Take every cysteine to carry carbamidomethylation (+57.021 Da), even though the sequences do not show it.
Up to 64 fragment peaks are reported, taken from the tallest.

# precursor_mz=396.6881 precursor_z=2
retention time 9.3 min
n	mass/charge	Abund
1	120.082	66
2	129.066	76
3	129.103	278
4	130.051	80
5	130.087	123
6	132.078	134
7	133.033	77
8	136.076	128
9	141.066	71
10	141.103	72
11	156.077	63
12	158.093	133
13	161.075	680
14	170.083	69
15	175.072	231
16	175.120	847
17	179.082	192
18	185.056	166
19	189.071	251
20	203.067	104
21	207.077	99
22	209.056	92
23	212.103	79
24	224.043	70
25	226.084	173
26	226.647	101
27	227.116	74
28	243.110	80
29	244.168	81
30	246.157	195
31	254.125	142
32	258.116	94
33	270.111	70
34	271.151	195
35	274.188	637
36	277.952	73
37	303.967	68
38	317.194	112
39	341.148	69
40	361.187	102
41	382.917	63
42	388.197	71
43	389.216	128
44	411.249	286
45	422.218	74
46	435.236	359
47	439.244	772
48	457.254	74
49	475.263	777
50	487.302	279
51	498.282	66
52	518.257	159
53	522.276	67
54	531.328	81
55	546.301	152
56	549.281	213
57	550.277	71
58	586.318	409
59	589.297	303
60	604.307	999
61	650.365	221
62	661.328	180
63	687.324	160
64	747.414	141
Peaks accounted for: {"y1+ +R": 175.120, "y2+ +A": 246.157, "y3+ +A": 317.194, "y5+ +GT": 475.263, "y6+ +E": 604.307, "b2+ +GM": 189.071, "y1-NH3+": 158.093, "y5-H2O+": 457.254, "a2+": 161.075}
Peptide call: GMEGTAAR [high]
Elemental formula: C30H53N11O12S; Calculated monoisotopic mass: 791.3596 Da; Mass error: +2.6 ppm; Share of listed intensity explained: 32%; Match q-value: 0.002; From protein: Chromosome-associated kinesin KIF4A (KIF4A, O95239); Residues: 735-742; Precursor neutral mass: 791.362 Da

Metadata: Organism of origin: Homo sapiens. Sample conditions: material: conditioned medium; extract: GFP-trap immunoprecipitation after DTBP cross-linking. Digest: trypsin. Data were collected with HCD fragmentation on Q Exactive HF.